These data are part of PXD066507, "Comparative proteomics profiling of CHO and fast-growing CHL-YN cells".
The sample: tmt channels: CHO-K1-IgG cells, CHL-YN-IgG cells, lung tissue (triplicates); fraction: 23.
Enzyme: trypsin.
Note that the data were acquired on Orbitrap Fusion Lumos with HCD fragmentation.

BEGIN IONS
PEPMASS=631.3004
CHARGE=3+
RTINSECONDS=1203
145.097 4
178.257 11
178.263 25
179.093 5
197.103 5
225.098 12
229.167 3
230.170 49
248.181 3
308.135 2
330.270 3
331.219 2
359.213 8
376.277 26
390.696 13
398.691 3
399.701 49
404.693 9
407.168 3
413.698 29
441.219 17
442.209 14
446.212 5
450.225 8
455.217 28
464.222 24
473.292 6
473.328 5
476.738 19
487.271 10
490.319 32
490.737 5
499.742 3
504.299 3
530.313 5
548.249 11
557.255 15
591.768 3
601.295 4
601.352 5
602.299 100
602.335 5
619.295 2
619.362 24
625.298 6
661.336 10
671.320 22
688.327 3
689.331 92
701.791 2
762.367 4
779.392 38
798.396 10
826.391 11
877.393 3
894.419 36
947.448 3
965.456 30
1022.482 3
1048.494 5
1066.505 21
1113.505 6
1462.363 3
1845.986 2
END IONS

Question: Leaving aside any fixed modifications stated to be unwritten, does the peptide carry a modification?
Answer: The answer is yes: a TMT 6/10/11-plex tag on the N-terminus, carbamidomethylation on C9 and a TMT 6/10/11-plex tag on K12.

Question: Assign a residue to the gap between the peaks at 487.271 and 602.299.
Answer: Gap of 115.028 observed, consistent with residue mass 115.027 for aspartate (D).

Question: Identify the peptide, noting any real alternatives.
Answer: [TMT6plex]-EQDSHTADC[Carbamidomethyl]ENK[TMT6plex]
Match probability: 0.99

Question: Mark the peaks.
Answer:
ion	m/z
int(SH-CO)	197.103
int(SH)	225.098
intact tag	230.170
a1	331.219
b1	359.213
y1	376.277
b5-H2O^2	404.693
b5^2	413.698
b6-H2O^2	455.217
b6^2	464.222
y2-NH3	473.292
b2	487.271
y2	490.319
b7-H2O^2	490.737
b7^2	499.742
b8-H2O^2	548.249
b8^2	557.255
y3-H2O	601.352
b3	602.299
y3-NH3	602.335
y3	619.362
prec-H2O^3	625.298
a4	661.336
b4-H2O	671.320
b4	689.331
b10^2	701.791
y4-NH3	762.367
y4	779.392
a5	798.396
b5	826.391
y5-NH3	877.393
y5	894.419
y6-H2O	947.448
y6	965.456
y7-H2O	1048.494
y7	1066.505
b8	1113.505

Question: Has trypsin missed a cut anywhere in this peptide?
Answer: Count: 0.

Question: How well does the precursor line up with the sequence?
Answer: The m/z calculates to 631.3001, so the error is +0.5 ppm.